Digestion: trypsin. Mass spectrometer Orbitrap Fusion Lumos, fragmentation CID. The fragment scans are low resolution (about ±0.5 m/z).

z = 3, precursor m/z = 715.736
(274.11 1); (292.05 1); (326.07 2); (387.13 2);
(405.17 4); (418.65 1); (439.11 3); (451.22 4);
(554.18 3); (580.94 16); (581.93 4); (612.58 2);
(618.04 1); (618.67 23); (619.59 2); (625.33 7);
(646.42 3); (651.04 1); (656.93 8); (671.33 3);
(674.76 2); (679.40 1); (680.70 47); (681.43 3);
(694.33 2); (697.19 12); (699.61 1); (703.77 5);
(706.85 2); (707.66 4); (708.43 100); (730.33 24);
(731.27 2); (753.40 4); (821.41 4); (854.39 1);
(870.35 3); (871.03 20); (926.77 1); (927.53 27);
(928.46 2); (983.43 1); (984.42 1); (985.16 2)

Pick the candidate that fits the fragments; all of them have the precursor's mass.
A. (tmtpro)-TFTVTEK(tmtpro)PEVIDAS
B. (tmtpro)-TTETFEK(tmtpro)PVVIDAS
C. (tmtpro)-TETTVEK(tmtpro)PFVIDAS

The peptide is (tmtpro)-TFTVTEK(tmtpro)PEVIDAS (A).

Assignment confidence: confident, 99%
Peak identities: 405.17 y4 | 730.33 y7 | 646.42 y9++ | 697.19 y10++ | 870.35 y13++ | 753.40 b4 | 708.43 b7++ | 821.41 b9++ | 927.53 b11++ | 731.27 y7 iso1